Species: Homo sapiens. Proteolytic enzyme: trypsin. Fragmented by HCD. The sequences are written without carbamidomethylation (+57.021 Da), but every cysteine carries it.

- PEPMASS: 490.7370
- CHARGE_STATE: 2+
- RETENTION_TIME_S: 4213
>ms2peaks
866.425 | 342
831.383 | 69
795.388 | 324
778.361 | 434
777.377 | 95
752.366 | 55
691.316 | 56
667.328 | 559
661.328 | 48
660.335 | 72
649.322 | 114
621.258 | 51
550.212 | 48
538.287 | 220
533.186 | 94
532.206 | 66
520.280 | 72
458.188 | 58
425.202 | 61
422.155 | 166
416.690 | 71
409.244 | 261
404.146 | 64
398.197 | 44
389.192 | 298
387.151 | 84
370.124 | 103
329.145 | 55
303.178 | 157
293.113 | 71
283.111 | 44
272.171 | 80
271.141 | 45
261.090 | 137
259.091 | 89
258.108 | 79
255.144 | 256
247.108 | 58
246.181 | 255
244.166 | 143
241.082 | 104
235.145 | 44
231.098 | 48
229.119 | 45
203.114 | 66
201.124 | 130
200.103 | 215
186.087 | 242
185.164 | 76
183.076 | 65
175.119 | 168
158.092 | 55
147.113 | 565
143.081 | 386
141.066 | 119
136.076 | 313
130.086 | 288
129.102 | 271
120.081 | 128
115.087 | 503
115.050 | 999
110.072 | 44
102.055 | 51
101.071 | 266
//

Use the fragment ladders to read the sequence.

The neutral mass of the precursor (m/z 490.7370, 2+) is 979.459 Da.

y series, C-terminal residue first, counted from water plus a proton (19.018):
y1 147.113: +128.095 = K
y2 246.181: +99.068 = V
y3 409.244: +163.063 = Y
y4 538.287: +129.043 = E
y5 667.328: +129.041 = E
y6 795.388: +128.060 = Q
y7 866.425: +71.037 = A
Between the last y ion and the whole peptide (MH+): 114.04 = perhaps N, or G + G

b ions, from the N-terminus, starting at a proton (1.007):
b ion 115.050: +114.043 = perhaps N, or G + G
b ion 186.087: +71.037 = A

Sequence with mass gaps: [114.043 Da]AQEEYVK.

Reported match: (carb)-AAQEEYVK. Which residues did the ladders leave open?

114.043 Da is (carb)-A, whose residues add up to 114.043.
Its calculated mass is 979.461 Da, and the precursor gives 979.459.

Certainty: 0.99
Ion assignments: 115.05 (b(1)), 147.11 (y(1)), 667.33 (y(5)), 778.36 (y(6)-17), 866.43 (y(7)), 795.39 (y(6)), 136.08 (Y immonium), 389.19 (y(6)-18^2), 130.09 (y(1)-17), 129.10 (y(1)-18), 101.07 (Q immonium), 409.24 (y(3)), 246.18 (y(2)), 186.09 (b(2)), 538.29 (y(4)), 200.10 (internal-AQ), 422.16 (internal-EEY), 649.32 (y(5)-18), 241.08 (internal-EE-18), 777.38 (y(6)-18), 259.09 (internal-EE), 387.15 (internal-QEE), 258.11 (internal-QE), 520.28 (y(4)-18), 293.11 (internal-EY), 404.15 (internal-EEY-18), 425.20 (y(7)-17^2), 458.19 (internal-AQEE), 158.09 (a(2)), 329.15 (internal-AQE), 102.06 (E immonium), 550.21 (internal-QEEY), 231.10 (internal-EE-28), 398.20 (y(6)^2)